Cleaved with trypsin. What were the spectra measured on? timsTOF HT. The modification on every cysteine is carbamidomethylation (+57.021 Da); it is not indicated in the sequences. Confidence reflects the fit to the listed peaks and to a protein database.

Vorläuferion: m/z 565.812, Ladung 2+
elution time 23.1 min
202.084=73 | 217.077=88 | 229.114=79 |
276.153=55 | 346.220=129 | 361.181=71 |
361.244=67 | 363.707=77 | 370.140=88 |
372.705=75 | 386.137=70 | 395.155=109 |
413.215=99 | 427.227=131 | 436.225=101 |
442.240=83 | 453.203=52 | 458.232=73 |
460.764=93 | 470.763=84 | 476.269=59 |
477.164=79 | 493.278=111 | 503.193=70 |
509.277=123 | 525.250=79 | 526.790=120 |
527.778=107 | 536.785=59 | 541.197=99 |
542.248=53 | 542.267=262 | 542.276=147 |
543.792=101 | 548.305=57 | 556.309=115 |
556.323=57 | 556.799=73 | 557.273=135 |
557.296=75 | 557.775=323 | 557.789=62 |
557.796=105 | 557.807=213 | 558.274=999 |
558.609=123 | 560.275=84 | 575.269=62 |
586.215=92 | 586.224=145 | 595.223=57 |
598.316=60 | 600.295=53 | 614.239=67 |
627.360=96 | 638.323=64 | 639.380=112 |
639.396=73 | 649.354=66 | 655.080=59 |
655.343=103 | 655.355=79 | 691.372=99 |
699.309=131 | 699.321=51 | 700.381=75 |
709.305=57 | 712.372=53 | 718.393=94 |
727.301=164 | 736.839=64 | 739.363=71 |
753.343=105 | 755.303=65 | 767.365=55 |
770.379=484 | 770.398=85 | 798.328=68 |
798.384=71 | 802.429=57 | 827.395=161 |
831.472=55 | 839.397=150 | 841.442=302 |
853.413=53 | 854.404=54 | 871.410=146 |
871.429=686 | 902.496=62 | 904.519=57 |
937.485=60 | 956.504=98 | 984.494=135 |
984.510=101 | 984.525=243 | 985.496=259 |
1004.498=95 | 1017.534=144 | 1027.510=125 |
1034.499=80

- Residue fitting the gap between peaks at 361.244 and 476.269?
  The two peaks differ by 115.025; this matches aspartate (D), residue mass 115.027.

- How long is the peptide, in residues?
  A total of 10 residues.

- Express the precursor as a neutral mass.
  Subtract 1.00728 from the m/z and multiply the result by 2: 1129.609 Da.

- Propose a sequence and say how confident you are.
  RANAELDTLK (99%)

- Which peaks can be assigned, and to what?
  b8: 871.429
b7: 770.379
b5: 542.267
b7-17: 753.343
b8(2+): 436.225
b9: 984.510
y9-18: 956.504
a6: 627.360
y6: 718.393
b6: 655.355
b5-17: 525.250
y6-18: 700.381
precursor-17(2+): 557.296
precursor-18(2+): 556.799
y3: 361.244
b6-17: 638.323
y4: 476.269
b8-17: 854.404
b8-18: 853.413

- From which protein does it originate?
  Chromosome partition protein Smc (NEF87_001192, A0ABY6HPT7), residues 966 to 975.

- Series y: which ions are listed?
  y3, y4 and y6.